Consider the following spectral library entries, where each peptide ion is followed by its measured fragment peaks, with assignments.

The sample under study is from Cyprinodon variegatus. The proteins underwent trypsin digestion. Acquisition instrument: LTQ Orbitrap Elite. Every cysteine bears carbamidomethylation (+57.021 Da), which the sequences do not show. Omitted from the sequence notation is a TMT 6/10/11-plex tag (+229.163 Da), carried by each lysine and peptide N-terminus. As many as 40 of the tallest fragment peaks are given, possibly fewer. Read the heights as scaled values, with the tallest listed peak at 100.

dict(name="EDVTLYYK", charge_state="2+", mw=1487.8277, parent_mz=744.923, mzs=[136.076, 169.133, 186.153, 188.160, 230.170, 251.248, 255.249, 255.261, 257.255, 257.268, 261.269, 298.140, 331.218, 359.213, 376.276, 384.223, 402.254, 429.089, 474.240, 539.339, 545.313, 573.309, 630.329, 646.361, 656.345, 674.356, 702.402, 759.444, 769.429, 787.439, 815.485, 916.534, 922.508, 950.502, 1015.600, 1315.697, 1331.706, 1332.709, 1333.714, 1488.832], intensities=[5, 3, 4, 3, 41, 74, 100, 74, 34, 27, 26, 2, 8, 8, 17, 4, 5, 4, 54, 14, 7, 19, 8, 6, 7, 29, 16, 8, 3, 21, 5, 5, 5, 10, 5, 3, 3, 3, 7, 12], ion=["imm Y", "", "", "", "whole tag", "", "", "", "", "", "", "", "a1", "b1", "y1", "", "", "", "b2", "y2", "a3", "b3", "", "a4", "b4-H2O", "b4", "y3", "a5", "b5-H2O", "b5", "y4", "y5", "a6", "b6", "y6", "", "", "", "", "precursor"])
Chance of being right: 99%

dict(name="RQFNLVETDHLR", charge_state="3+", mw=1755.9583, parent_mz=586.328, mzs=[110.071, 120.081, 158.093, 175.119, 223.155, 230.170, 248.182, 251.151, 251.248, 253.242, 255.248, 255.261, 257.255, 257.268, 259.262, 259.275, 354.141, 369.245, 376.276, 425.262, 429.088, 444.277, 455.188, 486.335, 497.304, 540.288, 558.823, 633.403, 641.338, 644.371, 747.446, 753.357, 758.415, 770.376, 775.442, 860.523, 869.449, 871.494, 959.598, 1332.696], intensities=[74, 24, 10, 45, 11, 44, 10, 10, 68, 49, 87, 35, 39, 23, 20, 20, 8, 8, 11, 66, 32, 8, 8, 16, 38, 8, 16, 22, 22, 11, 56, 8, 45, 34, 100, 98, 23, 11, 11, 53], ion=["imm H", "imm F", "y1-NH3", "y1", "HL-CO internal", "whole tag", "", "HL internal", "", "", "", "", "", "", "", "", "TDH internal", "", "", "y3", "", "", "", "a2", "b2-NH3", "y4", "b7++", "a3", "y5", "b3-NH3", "a4", "y6-NH3", "b4-NH3", "y6", "b4", "", "y7", "b5-NH3", "", ""])
Chance of being right: 99%

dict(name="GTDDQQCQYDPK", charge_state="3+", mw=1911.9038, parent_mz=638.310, mzs=[101.070, 116.017, 133.043, 136.076, 173.150, 178.065, 230.170, 240.098, 247.108, 251.248, 253.242, 255.248, 255.261, 257.255, 257.268, 261.269, 272.070, 287.192, 289.097, 376.276, 377.238, 388.239, 429.089, 473.329, 503.267, 506.282, 543.289, 546.308, 588.355, 618.293, 621.309, 635.319, 718.356, 746.352, 751.419, 763.378, 846.413, 874.409, 943.432, 1006.449], intensities=[11, 3, 12, 9, 3, 6, 27, 4, 3, 30, 25, 32, 25, 12, 14, 9, 4, 4, 5, 19, 3, 5, 4, 100, 27, 4, 3, 6, 8, 56, 7, 16, 9, 26, 6, 5, 8, 12, 3, 3], ion=["imm Q", "", "imm C(cam)", "imm Y", "", "", "whole tag", "", "", "", "", "", "", "", "", "", "", "b1", "QC internal", "y1", "", "b2", "", "y2", "b3", "", "", "", "y3", "b4", "", "", "a5", "b5", "y4", "", "a6", "b6", "", ""])
Chance of being right: 99%